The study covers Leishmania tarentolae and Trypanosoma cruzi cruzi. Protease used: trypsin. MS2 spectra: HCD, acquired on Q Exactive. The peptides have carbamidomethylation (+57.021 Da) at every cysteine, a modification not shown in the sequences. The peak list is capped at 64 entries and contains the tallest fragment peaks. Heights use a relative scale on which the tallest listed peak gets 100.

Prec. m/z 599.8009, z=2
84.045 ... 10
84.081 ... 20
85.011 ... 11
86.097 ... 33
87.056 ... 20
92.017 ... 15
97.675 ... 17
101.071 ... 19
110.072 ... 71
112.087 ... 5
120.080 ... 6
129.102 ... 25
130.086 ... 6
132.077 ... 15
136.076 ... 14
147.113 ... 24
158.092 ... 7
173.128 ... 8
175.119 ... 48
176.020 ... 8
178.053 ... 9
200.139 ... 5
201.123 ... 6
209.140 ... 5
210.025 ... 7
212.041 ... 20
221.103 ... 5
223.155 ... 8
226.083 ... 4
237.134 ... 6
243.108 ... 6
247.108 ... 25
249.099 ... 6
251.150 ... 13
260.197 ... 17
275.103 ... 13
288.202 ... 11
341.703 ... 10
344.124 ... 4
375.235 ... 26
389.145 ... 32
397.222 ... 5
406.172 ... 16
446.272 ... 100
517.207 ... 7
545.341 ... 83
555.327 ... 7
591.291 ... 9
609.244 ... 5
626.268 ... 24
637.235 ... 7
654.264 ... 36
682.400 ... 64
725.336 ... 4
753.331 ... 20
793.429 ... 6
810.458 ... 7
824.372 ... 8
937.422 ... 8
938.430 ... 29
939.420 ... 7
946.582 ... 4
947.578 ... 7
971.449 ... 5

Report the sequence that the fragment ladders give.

Converting the precursor at m/z 599.8009 (2+) to neutral mass gives 1197.587 Da.

y series read C-terminus first; origin at water plus a proton (19.018):
y1 175.119: +156.101 = R
y2 288.202: +113.083 = L/I
y3 375.235: +87.033 = S
y4 446.272: +71.037 = A
y5 545.341: +99.069 = V
y6 682.400: +137.059 = H
y7 810.458: +128.058 = Q
Spacing between the final y ion and MH+: 388.14 = unidentified residues

From a start of one proton (1.007), the b ions read from the N-terminal end:
b 275.103: +274.096 = unidentified residues
b 389.145: +114.042 = N
b 517.207: +128.062 = Q
b 654.264: +137.057 = H
b 753.331: +99.067 = V
b 824.372: +71.041 = A
Whole peptide (MH+, less water) minus the last b ion: 356.21 = unidentified residues

Reading, N- to C-terminus: [274.096]NQHVASLR (unresolved stretches are given as masses). L = Leu or Ile.

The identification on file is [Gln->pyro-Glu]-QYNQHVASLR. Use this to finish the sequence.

Gap 274.096 -> [Gln->pyro-Glu]-QY (274.095)
Calculated mass 1197.589 Da; observed 1197.587 Da.

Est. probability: 0.99
Peak assignments: {"a1": 84.045, "imm. L/I": 86.097, "imm. N": 87.056, "imm. Q": 101.071, "imm. H": 110.072, "imm. R-17": 112.087, "imm. Y": 136.076, "y1-17": 158.092, "internal SL-28": 173.128, "y1": 175.119, "internal SL": 201.123, "internal HV-28": 209.140, "internal HV": 237.134, "internal NQ": 243.108, "a2": 247.108, "b2": 275.103, "y2": 288.202, "y6^2": 341.703, "y3": 375.235, "b3": 389.145, "y7-17^2": 397.222, "internal YNQ": 406.172, "y4": 446.272, "b4": 517.207, "y5": 545.341, "parent-17^2": 591.291, "a5": 626.268, "b5-17": 637.235, "b5": 654.264, "y6": 682.400, "a6": 725.336, "b6": 753.331, "y7-17": 793.429, "y7": 810.458, "b7": 824.372}